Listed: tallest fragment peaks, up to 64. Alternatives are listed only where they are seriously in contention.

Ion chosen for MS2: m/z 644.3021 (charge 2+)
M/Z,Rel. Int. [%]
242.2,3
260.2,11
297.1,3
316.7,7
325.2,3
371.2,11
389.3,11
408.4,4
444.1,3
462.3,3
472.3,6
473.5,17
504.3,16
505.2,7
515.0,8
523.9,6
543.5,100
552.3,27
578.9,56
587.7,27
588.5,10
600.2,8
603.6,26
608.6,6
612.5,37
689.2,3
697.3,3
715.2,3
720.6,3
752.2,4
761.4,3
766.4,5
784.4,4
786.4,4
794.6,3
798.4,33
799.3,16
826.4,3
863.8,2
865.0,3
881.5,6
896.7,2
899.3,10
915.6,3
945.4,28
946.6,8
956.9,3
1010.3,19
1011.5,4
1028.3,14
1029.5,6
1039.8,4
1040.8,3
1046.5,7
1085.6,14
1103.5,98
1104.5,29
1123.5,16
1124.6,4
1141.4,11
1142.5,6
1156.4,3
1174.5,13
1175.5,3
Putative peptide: IAGTM(+15.99)YMDEIK 99%
Elemental formula: C55H90N12O19S2
Theoretical neutral mass: 1286.5887 Da
Precursor mass error: +0.8 ppm
Matched intensity: 77%
Cleavages seen: 9 of 10
Taxon: Bacillus subtilis
Precursor neutral mass: 1286.590 Da
Order taken from the database: Y6-M7
Identified fragments: 260.2 is y2, 389.3 is y3, 504.3 is y4, 798.4 is y6, 945.4 is y7, 473.5 is y7++, 1046.5 is y8, 523.9 is y8++, 1103.5 is y9, 552.3 is y9++, 1174.5 is y10, 587.7 is y10++, 784.4 is b7, 899.3 is b8, 1028.3 is b9, 1141.4 is b10, 371.2 is y3-H2O, 543.5 is y9-H2O++, 578.9 is y10-H2O++, 325.2 is b4-H2O, 472.3 is b5-H2O, 766.4 is b7-H2O, 881.5 is b8-H2O, 1010.3 is b9-H2O, 1123.5 is b10-H2O, 505.2 is y4 13C, 799.3 is y6 13C, 946.6 is y7 13C, 1011.5 is b9-H2O 13C, 1104.5 is y9 13C, 1124.6 is b10-H2O 13C, 1142.5 is b10 13C, 1175.5 is y10 13C

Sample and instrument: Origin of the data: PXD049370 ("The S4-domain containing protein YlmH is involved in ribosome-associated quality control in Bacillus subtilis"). Origin (species): Bacillus subtilis subsp. subtilis str. 168. Sample details: strain: 168; material: cells; medium: LB; extract: anti-FLAG affinity pull-down, in-gel tryptic digest. The peptides result from digestion with trypsin. Acquired on Q Exactive Plus. Fragment m/z values are accurate only to about 0.5.